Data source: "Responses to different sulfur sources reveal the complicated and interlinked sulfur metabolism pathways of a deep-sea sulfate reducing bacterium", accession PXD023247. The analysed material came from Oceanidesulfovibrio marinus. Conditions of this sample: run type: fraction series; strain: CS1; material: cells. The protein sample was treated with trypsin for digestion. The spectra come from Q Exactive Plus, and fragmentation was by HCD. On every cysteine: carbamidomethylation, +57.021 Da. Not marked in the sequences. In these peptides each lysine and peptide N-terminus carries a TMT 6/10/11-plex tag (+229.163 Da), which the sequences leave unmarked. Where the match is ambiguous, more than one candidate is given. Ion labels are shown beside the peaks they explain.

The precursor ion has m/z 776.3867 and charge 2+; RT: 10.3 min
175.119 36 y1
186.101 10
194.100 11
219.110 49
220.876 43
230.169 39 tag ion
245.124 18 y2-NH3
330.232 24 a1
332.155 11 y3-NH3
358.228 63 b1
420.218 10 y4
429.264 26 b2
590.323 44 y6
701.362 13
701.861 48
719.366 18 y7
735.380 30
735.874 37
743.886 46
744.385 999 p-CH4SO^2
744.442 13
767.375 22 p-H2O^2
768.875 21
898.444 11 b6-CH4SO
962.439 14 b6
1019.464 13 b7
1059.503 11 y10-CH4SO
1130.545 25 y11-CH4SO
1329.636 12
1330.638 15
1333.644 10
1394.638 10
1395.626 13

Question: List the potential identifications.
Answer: QAM(ox)QEEGIASSR
How sure: secure

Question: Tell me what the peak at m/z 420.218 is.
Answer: The peak at m/z 420.218 is the ion y4, which here means the last 4 residues (ASSR), charge 1+.

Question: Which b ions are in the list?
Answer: b1, b2, b6 and b7.

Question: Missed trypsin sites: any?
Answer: Zero missed sites.